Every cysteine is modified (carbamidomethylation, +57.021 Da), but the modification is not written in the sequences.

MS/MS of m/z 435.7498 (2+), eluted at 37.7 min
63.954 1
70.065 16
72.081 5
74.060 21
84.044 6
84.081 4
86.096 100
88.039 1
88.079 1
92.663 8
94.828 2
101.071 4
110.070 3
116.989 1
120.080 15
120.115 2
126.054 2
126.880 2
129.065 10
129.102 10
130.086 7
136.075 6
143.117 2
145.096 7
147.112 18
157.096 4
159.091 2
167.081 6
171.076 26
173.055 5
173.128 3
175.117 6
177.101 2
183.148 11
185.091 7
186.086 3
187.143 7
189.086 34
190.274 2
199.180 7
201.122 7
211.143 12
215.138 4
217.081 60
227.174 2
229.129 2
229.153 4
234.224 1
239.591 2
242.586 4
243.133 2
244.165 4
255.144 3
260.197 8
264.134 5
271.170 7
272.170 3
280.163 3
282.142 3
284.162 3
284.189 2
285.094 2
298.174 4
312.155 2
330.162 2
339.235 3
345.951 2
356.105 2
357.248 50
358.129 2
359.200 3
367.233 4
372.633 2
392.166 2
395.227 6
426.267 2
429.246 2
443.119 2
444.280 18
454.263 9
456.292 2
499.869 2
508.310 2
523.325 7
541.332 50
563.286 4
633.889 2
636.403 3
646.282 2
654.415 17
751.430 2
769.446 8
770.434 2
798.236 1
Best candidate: TDLPSPLK, 0.99
PTMs: none | Formula: C39H67N9O13 | Matched intensity: 69% | Cleavages seen: 7 of 7 | Termini: one end was not made by the enzyme
Annotation:
- 86.096: L/I immonium
- 217.081: b2
- 541.332: y5
- 357.248: y3
- 189.086: a2
- 74.060: a1
- 147.112: y1
- 444.280: y4
- 654.415: y6
- 70.065: P immonium
- 211.143: LP internal
- 183.148: LP-CO internal
- 129.102: y1-H2O
- 769.446: y7
- 260.197: y2
- 271.170: y5(2+)
- 523.325: y5-H2O
- 130.086: y1-NH3
- 185.091: PS internal
- 395.227: LPSP internal
- 167.081: PS-H2O internal
- 264.134: PSP-H2O internal
- 157.096: PS-CO internal
- 298.174: LPS internal
- 84.081: K-NH3 immonium
- 339.235: y3-H2O
- 280.163: LPS-H2O internal
- 282.142: PSP internal
- 636.403: y6-H2O
- 330.162: b3
- 751.430: y7-H2O
- 312.155: b3-H2O
- 426.267: y4-H2O
- 88.039: D immonium

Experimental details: Derived from Homo sapiens. Peptides were generated by digestion with trypsin. Instrument and fragmentation method: Q Exactive, HCD.